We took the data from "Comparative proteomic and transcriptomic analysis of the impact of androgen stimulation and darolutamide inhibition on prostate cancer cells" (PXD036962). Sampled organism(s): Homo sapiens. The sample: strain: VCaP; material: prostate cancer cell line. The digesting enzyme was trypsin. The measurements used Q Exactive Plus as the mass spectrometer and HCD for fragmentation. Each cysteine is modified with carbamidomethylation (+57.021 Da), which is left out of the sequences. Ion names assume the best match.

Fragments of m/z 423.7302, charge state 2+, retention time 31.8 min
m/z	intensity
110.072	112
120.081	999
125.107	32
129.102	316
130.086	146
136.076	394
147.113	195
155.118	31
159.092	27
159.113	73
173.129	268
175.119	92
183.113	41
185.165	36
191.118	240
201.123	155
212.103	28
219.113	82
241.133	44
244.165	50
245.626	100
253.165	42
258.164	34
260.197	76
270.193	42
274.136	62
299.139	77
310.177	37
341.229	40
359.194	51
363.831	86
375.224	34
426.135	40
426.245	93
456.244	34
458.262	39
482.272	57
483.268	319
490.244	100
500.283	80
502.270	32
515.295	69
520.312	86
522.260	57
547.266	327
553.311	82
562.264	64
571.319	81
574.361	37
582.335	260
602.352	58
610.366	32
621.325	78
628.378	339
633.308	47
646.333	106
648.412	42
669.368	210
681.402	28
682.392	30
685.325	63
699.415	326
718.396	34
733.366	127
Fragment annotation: 175.119 -> y1 +R, 490.244 -> y4 +PM[+15.9949]A, 245.626 -> y4++, 547.266 -> y5 +G, 274.136 -> y5++, 646.333 -> y6 +V, 733.366 -> y7 +S, 201.123 -> b2 +LS, 426.245 -> y4-CH4SO, 483.268 -> y5-CH4SO, 582.335 -> y6-CH4SO, 669.368 -> y7-CH4SO, 183.113 -> b2-H2O, 173.129 -> a2
Possible peptides:
1) LSVGPM[+15.9949]AR, probability 99%
Modified residues: oxidation on M6; Elemental formula: C35H63N11O11S; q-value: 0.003; Protein match: Fatty-acid amide hydrolase 1 (FAAH, O00519); Position in protein: 278-285; Taxon: Homo sapiens; Measured neutral mass: 845.446 Da; Residues the ladder does not order: P5-A7
Probably mixed in: FAIRPDK, charge 2, m/z 423.75; its peaks: 147.113 -> y1, 219.113 -> b2, 359.194 -> y3, 515.295 -> y4, 628.378 -> y5, 699.415 -> y6